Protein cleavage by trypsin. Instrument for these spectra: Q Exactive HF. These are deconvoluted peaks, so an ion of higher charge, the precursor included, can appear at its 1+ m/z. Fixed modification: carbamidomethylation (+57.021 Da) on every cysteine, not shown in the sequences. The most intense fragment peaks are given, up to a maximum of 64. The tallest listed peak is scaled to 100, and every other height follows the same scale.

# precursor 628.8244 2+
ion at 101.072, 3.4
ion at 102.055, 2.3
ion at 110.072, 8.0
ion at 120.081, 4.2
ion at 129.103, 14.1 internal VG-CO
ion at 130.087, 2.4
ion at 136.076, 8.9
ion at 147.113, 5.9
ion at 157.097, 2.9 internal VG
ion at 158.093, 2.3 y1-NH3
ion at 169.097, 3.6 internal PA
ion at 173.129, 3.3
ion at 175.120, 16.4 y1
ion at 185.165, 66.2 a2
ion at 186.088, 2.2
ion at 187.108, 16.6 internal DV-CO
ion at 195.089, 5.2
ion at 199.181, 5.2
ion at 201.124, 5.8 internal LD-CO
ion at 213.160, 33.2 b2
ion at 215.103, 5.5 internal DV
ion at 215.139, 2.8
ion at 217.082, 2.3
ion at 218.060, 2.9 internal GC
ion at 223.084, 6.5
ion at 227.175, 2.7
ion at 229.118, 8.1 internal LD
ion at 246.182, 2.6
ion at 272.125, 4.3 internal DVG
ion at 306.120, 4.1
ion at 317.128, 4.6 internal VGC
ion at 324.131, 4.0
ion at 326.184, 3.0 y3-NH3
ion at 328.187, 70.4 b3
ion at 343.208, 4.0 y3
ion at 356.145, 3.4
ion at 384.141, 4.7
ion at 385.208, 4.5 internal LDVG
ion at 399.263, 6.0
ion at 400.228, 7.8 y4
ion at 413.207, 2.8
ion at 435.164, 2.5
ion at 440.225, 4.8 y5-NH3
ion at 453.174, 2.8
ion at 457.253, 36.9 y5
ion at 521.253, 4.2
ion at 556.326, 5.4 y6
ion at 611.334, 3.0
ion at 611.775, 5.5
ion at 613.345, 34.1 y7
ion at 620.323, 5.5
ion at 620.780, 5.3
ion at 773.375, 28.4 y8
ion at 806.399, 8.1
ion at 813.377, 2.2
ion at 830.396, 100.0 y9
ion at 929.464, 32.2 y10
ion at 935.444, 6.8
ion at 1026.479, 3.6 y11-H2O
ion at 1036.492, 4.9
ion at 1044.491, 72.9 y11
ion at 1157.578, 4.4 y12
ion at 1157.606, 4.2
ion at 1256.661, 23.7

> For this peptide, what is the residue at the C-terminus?
Arginine (R)

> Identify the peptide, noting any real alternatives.
VLDVGCGVGGPAR
Estimated confidence: very high
Next best: none close

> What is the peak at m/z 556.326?
The identity of the m/z 556.326 peak is y6: the last 6 residues (VGGPAR), charge 1+.

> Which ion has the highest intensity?
Peak at m/z 830.396, assigned y9: the last 9 residues (GCGVGGPAR), charge 1+.